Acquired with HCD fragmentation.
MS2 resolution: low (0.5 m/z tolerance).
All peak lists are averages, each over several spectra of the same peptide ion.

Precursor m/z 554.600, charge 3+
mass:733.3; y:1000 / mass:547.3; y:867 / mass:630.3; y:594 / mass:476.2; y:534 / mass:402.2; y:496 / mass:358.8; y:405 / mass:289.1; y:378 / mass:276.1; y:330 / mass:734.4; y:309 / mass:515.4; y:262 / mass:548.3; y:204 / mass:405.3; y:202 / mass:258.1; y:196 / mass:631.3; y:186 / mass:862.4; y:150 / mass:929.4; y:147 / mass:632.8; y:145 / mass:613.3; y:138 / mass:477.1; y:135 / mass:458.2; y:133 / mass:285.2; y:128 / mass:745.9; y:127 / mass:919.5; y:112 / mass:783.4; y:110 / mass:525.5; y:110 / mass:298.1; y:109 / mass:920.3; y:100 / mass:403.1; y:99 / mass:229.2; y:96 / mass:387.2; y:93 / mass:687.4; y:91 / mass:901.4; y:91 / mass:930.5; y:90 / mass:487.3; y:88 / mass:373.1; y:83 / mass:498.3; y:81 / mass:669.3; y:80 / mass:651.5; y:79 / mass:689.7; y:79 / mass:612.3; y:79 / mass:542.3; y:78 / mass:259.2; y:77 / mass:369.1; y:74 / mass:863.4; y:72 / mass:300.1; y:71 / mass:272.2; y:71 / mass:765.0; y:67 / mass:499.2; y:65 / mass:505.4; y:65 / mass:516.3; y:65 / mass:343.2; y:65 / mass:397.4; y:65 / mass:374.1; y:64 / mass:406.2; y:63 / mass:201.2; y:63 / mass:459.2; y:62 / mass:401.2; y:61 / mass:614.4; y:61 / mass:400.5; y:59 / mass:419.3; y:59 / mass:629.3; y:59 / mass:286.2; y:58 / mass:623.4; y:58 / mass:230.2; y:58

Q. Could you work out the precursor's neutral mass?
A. By the relation M = (m/z − 1.00728) × 3, M is 1660.778 Da.

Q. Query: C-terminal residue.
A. K (lysine).

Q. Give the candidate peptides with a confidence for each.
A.
  C[Carbamidomethyl]QLIDLGEWAAEEK [confident]

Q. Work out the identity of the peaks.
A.
  258.1 y2-H2O or b4^2
  272.2 b2-NH3
  276.1 y2
  289.1 b2
  387.2 y3-H2O
  402.2 b3
  403.1 b3 iso1
  405.3 y3
  406.2 y3 iso1
  458.2 y4-H2O
  476.2 y4
  477.1 y4 iso1
  487.3 a4
  498.3 b4-NH3
  515.4 b4
  516.3 b4 iso1
  547.3 y5
  548.3 y5 iso1
  612.3 b5-H2O
  613.3 b5-NH3
  614.4 b5-NH3 iso1
  629.3 b11^2
  630.3 b5
  631.3 b5 iso1
  687.4 y12^2
  733.3 y6
  734.4 y6 iso1
  783.4 b7-NH3
  862.4 y7
  863.4 y7 iso1
  919.5 y8
  929.4 b8
  930.5 b8 iso1

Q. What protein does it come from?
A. DNA gyrase inhibitor YacG (yacG, P0A8H8), residues 32 to 45.

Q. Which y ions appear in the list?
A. y2, y3, y4, y5, y6, y7, y8 and y12.